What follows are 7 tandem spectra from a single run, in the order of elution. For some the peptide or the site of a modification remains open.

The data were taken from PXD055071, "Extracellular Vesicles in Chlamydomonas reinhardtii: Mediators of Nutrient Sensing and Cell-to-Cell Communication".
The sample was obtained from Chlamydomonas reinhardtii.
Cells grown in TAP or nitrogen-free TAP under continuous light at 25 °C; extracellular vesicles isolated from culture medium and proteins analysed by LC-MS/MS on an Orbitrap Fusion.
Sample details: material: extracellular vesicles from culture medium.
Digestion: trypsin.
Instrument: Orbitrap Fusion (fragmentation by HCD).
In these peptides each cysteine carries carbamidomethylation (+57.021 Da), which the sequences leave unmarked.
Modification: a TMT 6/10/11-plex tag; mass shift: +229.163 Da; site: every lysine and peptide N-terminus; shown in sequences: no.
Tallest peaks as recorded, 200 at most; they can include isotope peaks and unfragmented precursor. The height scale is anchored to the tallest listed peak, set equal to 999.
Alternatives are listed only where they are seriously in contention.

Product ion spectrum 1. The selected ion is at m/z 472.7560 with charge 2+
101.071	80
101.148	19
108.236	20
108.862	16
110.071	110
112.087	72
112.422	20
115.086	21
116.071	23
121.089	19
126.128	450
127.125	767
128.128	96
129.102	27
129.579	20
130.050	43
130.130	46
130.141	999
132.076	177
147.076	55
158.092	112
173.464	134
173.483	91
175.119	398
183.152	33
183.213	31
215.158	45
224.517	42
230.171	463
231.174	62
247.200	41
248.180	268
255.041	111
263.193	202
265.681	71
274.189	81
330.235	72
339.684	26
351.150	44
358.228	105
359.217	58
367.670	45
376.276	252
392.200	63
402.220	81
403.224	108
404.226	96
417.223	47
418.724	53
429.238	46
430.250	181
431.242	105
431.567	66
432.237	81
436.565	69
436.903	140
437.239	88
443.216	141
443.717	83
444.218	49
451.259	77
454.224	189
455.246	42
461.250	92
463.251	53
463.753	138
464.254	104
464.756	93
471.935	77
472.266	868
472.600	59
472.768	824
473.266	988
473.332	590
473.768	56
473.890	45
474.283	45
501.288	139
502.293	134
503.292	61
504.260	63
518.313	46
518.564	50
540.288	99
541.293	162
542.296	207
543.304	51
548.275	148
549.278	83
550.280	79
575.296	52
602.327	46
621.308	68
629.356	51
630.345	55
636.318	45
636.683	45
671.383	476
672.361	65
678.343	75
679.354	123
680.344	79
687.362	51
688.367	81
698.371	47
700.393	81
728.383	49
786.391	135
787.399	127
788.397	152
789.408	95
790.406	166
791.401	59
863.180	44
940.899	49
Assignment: no peptide assigned

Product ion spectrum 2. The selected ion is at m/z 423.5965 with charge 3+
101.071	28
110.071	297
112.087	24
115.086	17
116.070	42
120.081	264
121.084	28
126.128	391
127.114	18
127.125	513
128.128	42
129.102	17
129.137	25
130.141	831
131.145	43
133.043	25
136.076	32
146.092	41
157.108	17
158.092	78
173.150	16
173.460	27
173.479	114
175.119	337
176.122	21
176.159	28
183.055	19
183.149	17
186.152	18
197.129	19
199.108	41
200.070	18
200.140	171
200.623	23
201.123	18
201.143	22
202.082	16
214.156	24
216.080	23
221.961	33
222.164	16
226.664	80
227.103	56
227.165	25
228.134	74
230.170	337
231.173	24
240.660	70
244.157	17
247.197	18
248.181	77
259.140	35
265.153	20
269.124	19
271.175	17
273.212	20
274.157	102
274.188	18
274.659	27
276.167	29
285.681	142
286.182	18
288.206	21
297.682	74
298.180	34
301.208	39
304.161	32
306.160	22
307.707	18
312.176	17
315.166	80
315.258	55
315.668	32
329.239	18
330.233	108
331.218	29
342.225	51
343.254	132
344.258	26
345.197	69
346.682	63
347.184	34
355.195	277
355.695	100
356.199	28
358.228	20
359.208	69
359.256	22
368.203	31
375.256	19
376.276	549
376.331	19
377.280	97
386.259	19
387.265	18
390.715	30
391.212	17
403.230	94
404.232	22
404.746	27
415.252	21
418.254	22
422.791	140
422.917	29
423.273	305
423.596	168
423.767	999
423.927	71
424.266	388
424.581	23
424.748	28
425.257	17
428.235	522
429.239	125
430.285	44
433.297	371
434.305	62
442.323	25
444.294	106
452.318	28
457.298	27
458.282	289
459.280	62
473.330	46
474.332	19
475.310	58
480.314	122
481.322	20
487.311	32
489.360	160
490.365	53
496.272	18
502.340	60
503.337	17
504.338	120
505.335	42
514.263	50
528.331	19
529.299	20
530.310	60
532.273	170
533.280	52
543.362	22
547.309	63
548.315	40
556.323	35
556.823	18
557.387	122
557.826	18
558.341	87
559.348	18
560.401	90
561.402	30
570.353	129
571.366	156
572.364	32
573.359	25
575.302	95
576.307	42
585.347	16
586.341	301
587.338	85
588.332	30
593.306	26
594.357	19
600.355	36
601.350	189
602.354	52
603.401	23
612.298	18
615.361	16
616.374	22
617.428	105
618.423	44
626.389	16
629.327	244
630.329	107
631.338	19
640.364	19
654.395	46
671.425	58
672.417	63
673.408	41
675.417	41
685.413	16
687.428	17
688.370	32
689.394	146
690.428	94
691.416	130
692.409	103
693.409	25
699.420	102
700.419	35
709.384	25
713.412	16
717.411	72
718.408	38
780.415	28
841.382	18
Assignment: LHNDAIK
Assignment confidence: moderate
Next best: EVQLHGK (very low)
More than one sequence is compatible with the scan.
Peak assignments for the leading candidate: 110.071 H immonium | 126.128 reporter | 127.125 reporter | 128.128 reporter | 129.137 reporter | 130.141 reporter | 131.145 reporter | 230.170 tag ion | 231.173 tag ion iso1 | 240.660 b2++ | 297.682 b3++ | 315.258 a1+ | 343.254 b1+ | 344.258 b1+ iso1 | 346.682 b4-NH3++ | 347.184 b4-NH3++ iso1 | 355.195 b4++ | 355.695 b4++ iso1 | 356.199 b4++ iso2 | 376.276 y1+ | 377.280 y1+ iso1 | 390.715 b5++ | 423.596 precursor+++ | 423.927 precursor+++ iso1 | 452.318 a2+ | 480.314 b2+ | 481.322 b2+ iso1 | 489.360 y2+ | 490.365 y2+ iso1 | 560.401 y3+ | 561.402 y3+ iso1 | 594.357 b3+ | 709.384 b4+ | 780.415 b5+

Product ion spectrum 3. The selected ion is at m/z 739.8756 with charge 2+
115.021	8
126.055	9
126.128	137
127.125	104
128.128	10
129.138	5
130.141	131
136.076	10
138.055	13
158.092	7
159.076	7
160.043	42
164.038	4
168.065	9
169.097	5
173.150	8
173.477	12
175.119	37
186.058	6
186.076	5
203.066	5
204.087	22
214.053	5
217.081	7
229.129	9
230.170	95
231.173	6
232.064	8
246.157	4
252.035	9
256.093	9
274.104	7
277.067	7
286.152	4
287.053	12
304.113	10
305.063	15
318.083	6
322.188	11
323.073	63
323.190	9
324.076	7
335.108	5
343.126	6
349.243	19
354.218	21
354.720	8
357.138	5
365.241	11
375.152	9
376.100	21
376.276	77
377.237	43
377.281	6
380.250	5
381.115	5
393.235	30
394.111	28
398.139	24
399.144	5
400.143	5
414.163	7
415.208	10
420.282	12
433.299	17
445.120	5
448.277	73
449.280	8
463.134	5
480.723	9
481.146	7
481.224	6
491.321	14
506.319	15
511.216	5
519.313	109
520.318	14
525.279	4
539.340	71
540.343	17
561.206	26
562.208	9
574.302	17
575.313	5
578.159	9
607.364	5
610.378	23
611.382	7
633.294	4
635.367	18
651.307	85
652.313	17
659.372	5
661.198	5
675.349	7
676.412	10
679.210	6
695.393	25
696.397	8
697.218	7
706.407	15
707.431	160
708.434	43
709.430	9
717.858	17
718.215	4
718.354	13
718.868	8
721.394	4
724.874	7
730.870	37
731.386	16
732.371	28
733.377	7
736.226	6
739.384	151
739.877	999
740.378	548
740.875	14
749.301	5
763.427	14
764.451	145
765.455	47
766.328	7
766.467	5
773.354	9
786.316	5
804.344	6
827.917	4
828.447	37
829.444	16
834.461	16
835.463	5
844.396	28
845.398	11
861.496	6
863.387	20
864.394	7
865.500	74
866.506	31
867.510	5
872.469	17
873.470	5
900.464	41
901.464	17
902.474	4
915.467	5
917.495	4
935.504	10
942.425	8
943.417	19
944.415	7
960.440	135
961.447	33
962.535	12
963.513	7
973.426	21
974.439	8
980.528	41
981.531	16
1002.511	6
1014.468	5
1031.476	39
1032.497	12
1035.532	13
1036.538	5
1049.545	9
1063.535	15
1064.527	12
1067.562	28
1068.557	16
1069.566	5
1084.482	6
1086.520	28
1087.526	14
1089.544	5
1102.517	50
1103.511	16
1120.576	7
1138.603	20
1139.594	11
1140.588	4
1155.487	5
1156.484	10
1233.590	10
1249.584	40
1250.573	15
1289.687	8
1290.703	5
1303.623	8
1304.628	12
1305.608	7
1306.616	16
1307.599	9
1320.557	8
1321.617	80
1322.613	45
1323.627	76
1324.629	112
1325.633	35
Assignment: FAAPPDSSSSGAR
Assignment confidence: very high
Peak assignments: 126.128 reporter | 127.125 reporter | 128.128 reporter | 129.138 reporter | 130.141 reporter | 158.092 y1-NH3+ | 175.119 y1+ | 229.129 y2-NH3+ | 230.170 tag ion | 231.173 tag ion iso1 | 246.157 y2+ | 286.152 y3-NH3+ | 349.243 a1+ | 377.237 b1+ | 420.282 a2+ | 448.277 b2+ | 449.280 b2+ iso1 | 480.723 y10++ | 481.224 y10++ iso1 | 491.321 a3+ | 519.313 b3+ | 520.318 b3+ iso1 | 633.294 y7-H2O+ | 651.307 y7+ | 652.313 y7+ iso1 | 730.870 precursor-H2O++ | 739.877 precursor++ | 740.378 precursor++ iso1 | 740.875 precursor++ iso2 | 749.301 y8-NH3+ | 766.328 y8+ | 828.447 b6+ | 829.444 b6+ iso1 | 863.387 y9+ | 864.394 y9+ iso1 | 942.425 y10-H2O+ | 943.417 y10-NH3+ | 944.415 y10-NH3+ iso1 | 960.440 y10+ | 961.447 y10+ iso1 | 1002.511 b8+ | 1031.476 y11+ | 1089.544 b9+ | 1102.517 y12+ | 1103.511 y12+ iso1 | 1233.590 b11+ | 1304.628 b12+

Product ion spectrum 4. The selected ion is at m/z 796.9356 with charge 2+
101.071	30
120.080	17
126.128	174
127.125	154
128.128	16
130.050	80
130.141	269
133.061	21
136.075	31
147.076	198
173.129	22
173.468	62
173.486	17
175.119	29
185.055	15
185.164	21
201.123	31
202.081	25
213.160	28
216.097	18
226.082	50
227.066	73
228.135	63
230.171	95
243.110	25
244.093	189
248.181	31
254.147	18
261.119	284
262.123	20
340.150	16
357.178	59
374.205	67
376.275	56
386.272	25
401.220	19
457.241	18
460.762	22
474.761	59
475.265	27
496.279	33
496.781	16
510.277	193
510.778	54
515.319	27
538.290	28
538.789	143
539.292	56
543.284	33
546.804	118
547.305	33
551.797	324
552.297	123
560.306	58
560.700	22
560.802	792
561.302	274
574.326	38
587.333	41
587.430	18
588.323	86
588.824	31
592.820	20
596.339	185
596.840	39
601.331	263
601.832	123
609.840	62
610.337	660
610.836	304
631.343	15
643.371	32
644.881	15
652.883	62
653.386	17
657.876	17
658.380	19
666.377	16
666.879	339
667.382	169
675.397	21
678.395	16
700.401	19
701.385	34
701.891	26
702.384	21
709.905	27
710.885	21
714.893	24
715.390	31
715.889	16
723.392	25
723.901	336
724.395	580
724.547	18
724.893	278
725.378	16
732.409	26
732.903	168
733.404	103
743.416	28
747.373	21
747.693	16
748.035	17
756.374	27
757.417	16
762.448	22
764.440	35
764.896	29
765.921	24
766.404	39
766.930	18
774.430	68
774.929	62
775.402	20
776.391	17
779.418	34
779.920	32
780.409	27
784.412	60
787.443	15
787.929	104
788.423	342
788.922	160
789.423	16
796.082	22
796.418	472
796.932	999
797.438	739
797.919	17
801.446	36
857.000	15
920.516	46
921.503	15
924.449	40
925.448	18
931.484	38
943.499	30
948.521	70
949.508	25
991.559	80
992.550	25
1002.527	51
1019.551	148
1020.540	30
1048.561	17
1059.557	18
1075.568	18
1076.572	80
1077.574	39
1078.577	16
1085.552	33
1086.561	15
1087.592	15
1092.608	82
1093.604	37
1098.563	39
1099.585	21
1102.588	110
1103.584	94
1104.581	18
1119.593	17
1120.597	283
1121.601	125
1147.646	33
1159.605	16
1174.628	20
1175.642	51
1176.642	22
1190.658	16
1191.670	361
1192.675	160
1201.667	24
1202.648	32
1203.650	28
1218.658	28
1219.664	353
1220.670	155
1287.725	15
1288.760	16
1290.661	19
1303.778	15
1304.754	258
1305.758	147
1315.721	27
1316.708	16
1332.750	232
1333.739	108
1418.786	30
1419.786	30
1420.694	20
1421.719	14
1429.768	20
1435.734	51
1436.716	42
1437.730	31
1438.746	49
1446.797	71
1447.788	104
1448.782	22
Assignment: REQGTFATVLNQ
Assignment confidence: very high
Peak assignments: 101.071 Q immonium | 120.080 F immonium | 126.128 reporter | 127.125 reporter | 128.128 reporter | 130.141 reporter | 147.076 y1+ | 173.129 int TV-CO | 185.164 int VL-CO | 201.123 int TV | 213.160 int VL | 228.135 int LN | 230.171 tag ion | 243.110 y2-H2O+ | 244.093 y2-NH3+ | 261.119 y2+ | 262.123 y2+ iso1 | 357.178 y3-NH3+ | 374.205 y3+ | 386.272 b1+ | 474.761 b6++ | 475.265 b6++ iso1 | 510.277 b7++ | 510.778 b7++ iso1 | 515.319 b2+ | 551.797 b8-H2O++ | 552.297 b8-H2O++ iso1 | 560.802 b8++ | 561.302 b8++ iso1 | 574.326 y5+ | 601.331 b9-H2O++ | 601.832 b9-H2O++ iso1 | 610.337 b9++ | 610.836 b9++ iso1 | 643.371 b3+ | 657.876 b10-H2O++ | 658.380 b10-H2O++ iso1 | 666.879 b10++ | 667.382 b10++ iso1 | 700.401 b4+ | 714.893 b11-H2O++ | 715.390 b11-NH3++ | 715.889 b11-NH3++ iso1 | 723.901 b11++ | 775.402 y7-NH3+ | 784.412 b5-NH3+ | 787.929 precursor-H2O++ | 788.423 precursor-NH3++ | 788.922 precursor-NH3++ iso1 | 789.423 precursor-NH3++ iso2 | 796.932 precursor++ | 797.438 precursor++ iso1 | 801.446 b5+ | 920.516 a6+ | 931.484 b6-NH3+ | 948.521 b6+ | 991.559 a7+ | 1002.527 b7-NH3+ | 1019.551 b7+ | 1092.608 a8+ | 1093.604 a8+ iso1 | 1102.588 b8-H2O+ | 1103.584 b8-H2O+ iso1 | 1104.581 b8-H2O+ iso2 | 1120.597 b8+ | 1121.601 b8+ iso1 | 1191.670 a9+ | 1192.675 a9+ iso1 | 1201.667 b9-H2O+ | 1202.648 b9-NH3+ | 1203.650 b9-NH3+ iso1 | 1219.664 b9+ | 1220.670 b9+ iso1 | 1304.754 a10+ | 1305.758 a10+ iso1 | 1315.721 b10-NH3+ | 1332.750 b10+ | 1429.768 b11-NH3+ | 1446.797 b11+ | 1447.788 b11+ iso1 | 1448.782 b11+ iso2

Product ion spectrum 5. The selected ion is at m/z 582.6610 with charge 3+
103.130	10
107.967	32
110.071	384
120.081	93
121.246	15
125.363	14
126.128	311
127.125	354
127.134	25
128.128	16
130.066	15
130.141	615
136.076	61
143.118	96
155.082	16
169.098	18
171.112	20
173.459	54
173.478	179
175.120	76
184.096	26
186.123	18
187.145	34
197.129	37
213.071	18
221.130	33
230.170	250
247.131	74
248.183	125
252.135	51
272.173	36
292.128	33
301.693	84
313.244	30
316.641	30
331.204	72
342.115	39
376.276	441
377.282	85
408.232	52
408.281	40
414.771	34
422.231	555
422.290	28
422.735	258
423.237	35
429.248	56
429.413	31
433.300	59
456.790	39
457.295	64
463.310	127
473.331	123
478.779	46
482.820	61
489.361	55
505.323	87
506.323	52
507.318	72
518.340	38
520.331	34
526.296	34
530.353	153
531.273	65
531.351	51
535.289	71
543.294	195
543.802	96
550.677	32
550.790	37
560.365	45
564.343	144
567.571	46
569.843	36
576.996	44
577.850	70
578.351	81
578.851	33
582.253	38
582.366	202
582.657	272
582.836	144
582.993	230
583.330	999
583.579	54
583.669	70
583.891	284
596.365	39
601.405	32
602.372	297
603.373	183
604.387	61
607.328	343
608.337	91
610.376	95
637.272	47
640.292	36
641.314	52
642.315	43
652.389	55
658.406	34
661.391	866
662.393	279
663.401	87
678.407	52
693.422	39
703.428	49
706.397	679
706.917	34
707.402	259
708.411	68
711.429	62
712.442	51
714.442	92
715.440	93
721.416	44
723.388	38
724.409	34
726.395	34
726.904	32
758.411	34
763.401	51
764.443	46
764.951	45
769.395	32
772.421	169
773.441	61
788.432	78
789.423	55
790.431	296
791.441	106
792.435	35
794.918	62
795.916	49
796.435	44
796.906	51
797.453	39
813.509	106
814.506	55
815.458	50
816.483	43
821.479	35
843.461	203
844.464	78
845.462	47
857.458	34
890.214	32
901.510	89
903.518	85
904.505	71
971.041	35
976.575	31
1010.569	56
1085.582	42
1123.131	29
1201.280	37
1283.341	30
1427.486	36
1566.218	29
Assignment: TFEVHIEPGMK
Assignment confidence: very high
Peak assignments: 110.071 H immonium | 120.081 F immonium | 126.128 reporter | 127.125 reporter | 127.134 reporter | 128.128 reporter | 130.141 reporter | 155.082 int PG | 230.170 tag ion | 331.204 y4++ | 376.276 y1+ | 377.282 y1+ iso1 | 422.231 b5++ | 422.735 b5++ iso1 | 423.237 b5++ iso2 | 478.779 b6++ | 507.318 y2+ | 543.294 b7++ | 564.343 y3+ | 582.657 precursor+++ | 582.993 precursor+++ iso1 | 607.328 b3+ | 661.391 y4+ | 662.393 y4+ iso1 | 663.401 y4+ iso2 | 678.407 a4+ | 706.397 b4+ | 707.402 b4+ iso1 | 708.411 b4+ iso2 | 772.421 y5-H2O+ | 790.431 y5+ | 791.441 y5+ iso1 | 815.458 a5+ | 843.461 b5+ | 844.464 b5+ iso1 | 845.462 b5+ iso2 | 903.518 y6+ | 1085.582 b7+

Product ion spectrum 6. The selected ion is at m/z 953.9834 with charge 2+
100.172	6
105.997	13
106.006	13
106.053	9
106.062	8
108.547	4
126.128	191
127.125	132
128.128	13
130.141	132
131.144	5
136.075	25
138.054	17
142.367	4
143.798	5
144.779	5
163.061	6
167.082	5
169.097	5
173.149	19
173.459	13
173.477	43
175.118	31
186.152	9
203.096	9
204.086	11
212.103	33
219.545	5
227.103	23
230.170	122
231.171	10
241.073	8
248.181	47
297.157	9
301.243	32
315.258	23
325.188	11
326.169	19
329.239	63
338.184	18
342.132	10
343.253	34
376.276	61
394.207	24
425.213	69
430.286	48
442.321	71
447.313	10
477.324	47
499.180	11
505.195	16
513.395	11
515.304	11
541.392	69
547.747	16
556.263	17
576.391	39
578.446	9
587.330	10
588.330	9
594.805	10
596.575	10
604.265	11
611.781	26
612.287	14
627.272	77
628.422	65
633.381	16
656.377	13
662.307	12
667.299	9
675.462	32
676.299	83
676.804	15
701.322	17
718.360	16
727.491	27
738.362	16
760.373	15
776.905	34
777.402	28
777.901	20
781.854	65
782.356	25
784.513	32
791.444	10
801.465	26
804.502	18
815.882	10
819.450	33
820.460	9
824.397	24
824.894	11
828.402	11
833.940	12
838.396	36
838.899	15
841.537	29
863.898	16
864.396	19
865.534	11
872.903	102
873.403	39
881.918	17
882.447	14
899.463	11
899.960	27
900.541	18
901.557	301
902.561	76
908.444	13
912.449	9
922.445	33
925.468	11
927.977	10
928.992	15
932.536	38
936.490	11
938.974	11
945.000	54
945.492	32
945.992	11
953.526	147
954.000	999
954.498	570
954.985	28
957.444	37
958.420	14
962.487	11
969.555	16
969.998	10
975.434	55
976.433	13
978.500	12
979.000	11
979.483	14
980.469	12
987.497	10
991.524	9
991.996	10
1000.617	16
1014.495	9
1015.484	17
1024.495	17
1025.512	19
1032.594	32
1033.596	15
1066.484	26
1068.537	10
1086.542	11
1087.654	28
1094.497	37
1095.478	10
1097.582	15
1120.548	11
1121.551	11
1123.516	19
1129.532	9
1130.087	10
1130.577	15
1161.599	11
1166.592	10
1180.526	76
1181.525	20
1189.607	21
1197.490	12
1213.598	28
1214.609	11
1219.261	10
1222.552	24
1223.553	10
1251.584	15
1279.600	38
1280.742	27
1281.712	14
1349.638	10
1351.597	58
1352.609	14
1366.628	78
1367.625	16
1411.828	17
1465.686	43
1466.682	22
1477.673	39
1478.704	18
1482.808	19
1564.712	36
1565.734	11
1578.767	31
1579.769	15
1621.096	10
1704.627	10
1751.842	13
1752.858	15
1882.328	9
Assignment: LSPEYLPCPGPEYR
Assignment confidence: high
Peak assignments: 126.128 reporter | 127.125 reporter | 128.128 reporter | 130.141 reporter | 131.144 reporter | 136.075 Y immonium | 175.118 y1+ | 230.170 tag ion | 231.171 tag ion iso1 | 315.258 a1+ | 338.184 y2+ | 343.253 b1+ | 430.286 b2+ | 604.265 y5-NH3+ | 656.377 b4+ | 701.322 y6-NH3+ | 718.360 y6+ | 791.444 a5+ | 819.450 b5+ | 820.460 b5+ iso1 | 932.536 b6+ | 958.420 y8-NH3+ | 975.434 y8+ | 976.433 y8+ iso1 | 1189.607 b8+ | 1251.584 y10+ | 1477.673 y12+ | 1564.712 y13+

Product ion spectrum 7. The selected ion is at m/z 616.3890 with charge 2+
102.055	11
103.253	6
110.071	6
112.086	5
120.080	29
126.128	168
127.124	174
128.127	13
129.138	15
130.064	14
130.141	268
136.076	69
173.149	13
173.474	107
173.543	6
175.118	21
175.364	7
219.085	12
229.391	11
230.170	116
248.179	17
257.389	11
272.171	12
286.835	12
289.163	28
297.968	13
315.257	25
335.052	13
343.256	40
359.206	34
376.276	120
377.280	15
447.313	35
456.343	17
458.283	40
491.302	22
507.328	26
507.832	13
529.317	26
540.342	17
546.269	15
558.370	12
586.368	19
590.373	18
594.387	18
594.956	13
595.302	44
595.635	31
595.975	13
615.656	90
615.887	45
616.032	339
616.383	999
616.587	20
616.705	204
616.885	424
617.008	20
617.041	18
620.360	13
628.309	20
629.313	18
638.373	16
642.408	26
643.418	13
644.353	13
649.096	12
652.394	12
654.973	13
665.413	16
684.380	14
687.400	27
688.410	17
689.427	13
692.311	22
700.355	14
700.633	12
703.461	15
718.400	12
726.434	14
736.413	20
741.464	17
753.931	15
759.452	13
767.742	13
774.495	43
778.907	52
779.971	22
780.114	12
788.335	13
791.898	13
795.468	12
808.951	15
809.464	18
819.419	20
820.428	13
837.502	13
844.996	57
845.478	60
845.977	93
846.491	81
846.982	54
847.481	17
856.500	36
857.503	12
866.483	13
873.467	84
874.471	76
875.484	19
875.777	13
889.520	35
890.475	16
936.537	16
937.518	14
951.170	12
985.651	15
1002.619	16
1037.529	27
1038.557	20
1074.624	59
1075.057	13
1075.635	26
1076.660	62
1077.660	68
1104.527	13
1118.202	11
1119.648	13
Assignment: LDALVDK
Assignment confidence: high
Peak assignments: 126.128 reporter | 127.124 reporter | 128.127 reporter | 129.138 reporter | 130.141 reporter | 230.170 tag ion | 315.257 a1+ | 343.256 b1+ | 376.276 y1+ | 377.280 y1+ iso1 | 458.283 b2+ | 491.302 y2+ | 529.317 b3+ | 590.373 y3+ | 642.408 b4+ | 703.461 y4+ | 741.464 b5+ | 774.495 y5+ | 856.500 b6+ | 857.503 b6+ iso1 | 889.520 y6+